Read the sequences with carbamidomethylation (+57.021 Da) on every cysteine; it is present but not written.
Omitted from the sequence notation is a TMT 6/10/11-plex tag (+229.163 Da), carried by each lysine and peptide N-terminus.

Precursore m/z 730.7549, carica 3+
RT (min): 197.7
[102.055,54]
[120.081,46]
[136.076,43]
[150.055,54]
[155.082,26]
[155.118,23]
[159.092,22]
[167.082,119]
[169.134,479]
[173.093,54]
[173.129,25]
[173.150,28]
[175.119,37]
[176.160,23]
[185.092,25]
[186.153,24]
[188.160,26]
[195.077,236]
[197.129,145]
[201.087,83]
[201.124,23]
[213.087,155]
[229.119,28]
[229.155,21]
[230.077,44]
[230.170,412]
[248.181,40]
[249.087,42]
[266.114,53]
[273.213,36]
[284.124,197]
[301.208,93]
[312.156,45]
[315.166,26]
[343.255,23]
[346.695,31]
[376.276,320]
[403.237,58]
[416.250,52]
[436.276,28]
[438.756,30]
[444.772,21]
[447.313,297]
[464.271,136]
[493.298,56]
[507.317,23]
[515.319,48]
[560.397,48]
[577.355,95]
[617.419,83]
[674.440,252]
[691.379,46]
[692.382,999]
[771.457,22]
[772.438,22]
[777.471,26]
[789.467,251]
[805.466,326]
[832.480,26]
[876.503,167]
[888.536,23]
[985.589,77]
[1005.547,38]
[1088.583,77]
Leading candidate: AYIDIAETVPVN[+0.9840]GGLAK
Match probability: 0.99
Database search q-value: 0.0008
Ions assigned:
376.276,y(1) +K
447.313,y(2) +A
560.397,y(3) +L
617.419,y(4) +G
674.440,y(5) +G
789.467,y(6) +N[+0.9840]
888.536,y(7) +V
444.772,y(7)^2
985.589,y(8) +P
493.298,y(8)^2
301.208,b(1) +A
464.271,b(2) +Y
577.355,b(3) +I
692.382,b(4) +D
805.466,b(5) +I
876.503,b(6) +A
1005.547,b(7) +E
772.438,y(6)-17
1088.583,b(8)-18
273.213,a(1)
436.276,a(2)
777.471,a(5)
169.134,internal-VP-28
173.093,internal-AE-28
173.129,internal-TV-28
197.129,internal-VP
201.087,internal-AE
201.124,internal-TV
229.119,internal-ID
230.077,internal-N[+0.9840]GG
312.156,internal-PVN[+0.9840]
102.055,imm E
136.076,imm Y
230.170,whole tag

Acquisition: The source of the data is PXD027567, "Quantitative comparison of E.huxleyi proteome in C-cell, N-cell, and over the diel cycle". The biological material was derived from Emiliania huxleyi. Protease used: trypsin. How were the spectra acquired? On Q Exactive HF, using HCD.